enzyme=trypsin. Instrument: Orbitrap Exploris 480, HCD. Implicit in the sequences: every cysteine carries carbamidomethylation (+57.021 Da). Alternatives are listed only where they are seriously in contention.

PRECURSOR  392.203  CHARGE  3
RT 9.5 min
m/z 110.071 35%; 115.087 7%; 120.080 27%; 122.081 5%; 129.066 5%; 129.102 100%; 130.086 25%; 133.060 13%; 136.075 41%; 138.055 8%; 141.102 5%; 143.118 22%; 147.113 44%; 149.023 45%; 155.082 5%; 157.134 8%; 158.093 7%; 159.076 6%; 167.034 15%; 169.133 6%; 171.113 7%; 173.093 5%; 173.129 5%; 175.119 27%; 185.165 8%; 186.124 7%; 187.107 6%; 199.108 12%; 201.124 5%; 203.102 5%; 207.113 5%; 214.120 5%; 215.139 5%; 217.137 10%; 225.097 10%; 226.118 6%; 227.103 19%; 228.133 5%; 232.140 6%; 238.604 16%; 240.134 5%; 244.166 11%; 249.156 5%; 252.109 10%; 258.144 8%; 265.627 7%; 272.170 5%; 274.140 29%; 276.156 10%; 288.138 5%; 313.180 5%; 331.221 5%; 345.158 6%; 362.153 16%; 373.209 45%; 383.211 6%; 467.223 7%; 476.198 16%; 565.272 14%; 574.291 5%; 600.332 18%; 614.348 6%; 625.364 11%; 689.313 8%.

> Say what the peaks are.
110.071 imm. H; 129.102 y1-18; 130.086 y1-17; 147.113 y1; 187.107 y3^2+; 214.120 internal VGG; 225.097 b2; 228.133 internal GGL; 238.604 b4^2+; 258.144 y2-18; 276.156 y2; 288.138 b5^2+; 345.158 b7^2+; 362.153 b3; 373.209 y3; 476.198 b4; 600.332 y6; 689.313 b7

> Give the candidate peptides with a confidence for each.
SHHNVGGLPEK (confidence 0.99)